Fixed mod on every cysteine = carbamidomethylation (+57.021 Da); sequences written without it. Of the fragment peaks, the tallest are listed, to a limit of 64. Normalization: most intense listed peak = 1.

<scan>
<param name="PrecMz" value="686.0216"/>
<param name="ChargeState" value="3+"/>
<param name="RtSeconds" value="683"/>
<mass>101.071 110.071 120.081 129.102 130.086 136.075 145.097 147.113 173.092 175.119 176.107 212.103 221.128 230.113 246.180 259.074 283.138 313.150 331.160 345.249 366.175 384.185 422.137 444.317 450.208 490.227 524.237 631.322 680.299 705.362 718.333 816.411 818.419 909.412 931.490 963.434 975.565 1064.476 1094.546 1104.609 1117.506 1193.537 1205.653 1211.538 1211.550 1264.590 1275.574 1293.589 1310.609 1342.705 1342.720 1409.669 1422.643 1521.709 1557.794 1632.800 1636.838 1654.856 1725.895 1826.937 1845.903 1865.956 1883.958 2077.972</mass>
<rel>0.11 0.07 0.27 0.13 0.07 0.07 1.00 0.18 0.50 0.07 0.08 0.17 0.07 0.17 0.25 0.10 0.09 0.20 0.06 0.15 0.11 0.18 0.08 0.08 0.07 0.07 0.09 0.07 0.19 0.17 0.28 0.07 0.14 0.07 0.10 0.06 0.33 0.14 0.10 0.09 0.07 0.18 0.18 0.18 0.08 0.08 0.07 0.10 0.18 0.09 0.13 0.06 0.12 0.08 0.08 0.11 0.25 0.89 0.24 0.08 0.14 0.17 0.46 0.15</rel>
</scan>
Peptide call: TAGTAPSGAHTEPWTFVVVK, probability 99%
Modified residues: none
Molecular formula: C94H142N24O28
Bond coverage: 13 of 19
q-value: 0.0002
Observed mass: 2055.043 Da
Fragment assignments:
145.097 → a2
1654.856 → y15
173.092 → b2
1883.958 → y18
975.565 → y8
120.081 → immonium F
246.180 → y2
1636.838 → y15-H2O
1725.895 → y16
313.150 → b4-H2O
1205.653 → y10
384.185 → b5-H2O
147.113 → y1
230.113 → b3
1865.956 → y18-H2O
212.103 → b3-H2O
345.249 → y3
129.102 → y1-H2O
1342.720 → y11
1104.609 → y9
1826.937 → y17
1557.794 → y14
444.317 → y4
110.071 → immonium H
130.086 → y1-NH3
631.322 → internal PWTFV
450.208 → internal PSGAH
331.160 → b4

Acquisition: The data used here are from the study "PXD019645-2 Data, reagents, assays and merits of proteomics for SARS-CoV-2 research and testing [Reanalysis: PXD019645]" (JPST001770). Enzyme: trypsin. Instrument for these spectra: Orbitrap Fusion Lumos.